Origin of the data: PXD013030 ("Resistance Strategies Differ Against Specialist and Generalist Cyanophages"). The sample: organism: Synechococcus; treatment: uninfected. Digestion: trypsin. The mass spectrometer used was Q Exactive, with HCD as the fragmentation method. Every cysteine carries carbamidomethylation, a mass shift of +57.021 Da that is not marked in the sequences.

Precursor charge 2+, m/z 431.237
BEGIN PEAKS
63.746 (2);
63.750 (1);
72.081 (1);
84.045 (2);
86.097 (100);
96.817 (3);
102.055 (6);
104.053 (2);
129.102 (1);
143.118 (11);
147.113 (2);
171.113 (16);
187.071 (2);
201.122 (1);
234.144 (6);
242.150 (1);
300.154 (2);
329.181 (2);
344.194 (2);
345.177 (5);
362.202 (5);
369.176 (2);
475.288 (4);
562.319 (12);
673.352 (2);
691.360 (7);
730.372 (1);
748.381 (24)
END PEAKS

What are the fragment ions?
m/z 84.045: imm. E-H2O
m/z 86.097: imm. L/I
m/z 102.055: imm. E
m/z 129.102: y1-H2O
m/z 143.118: a2
m/z 147.113: y1
m/z 171.113: b2
m/z 187.071: int. GE
m/z 201.122: int. SL
m/z 234.144: y2
m/z 242.150: int. LQ
m/z 300.154: b3
m/z 329.181: int. SLQ
m/z 344.194: y3-H2O
m/z 345.177: y3-NH3
m/z 362.202: y3
m/z 369.176: b4-H2O
m/z 475.288: y4
m/z 562.319: y5
m/z 673.352: y6-H2O
m/z 691.360: y6
m/z 730.372: y7-H2O
m/z 748.381: y7

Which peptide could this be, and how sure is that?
{"LGESLQSK": "confident"}

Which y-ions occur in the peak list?
y1, y2, y3, y4, y5, y6 and y7.

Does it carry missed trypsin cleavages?
The peptide contains none.

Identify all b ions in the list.
b2 and b3.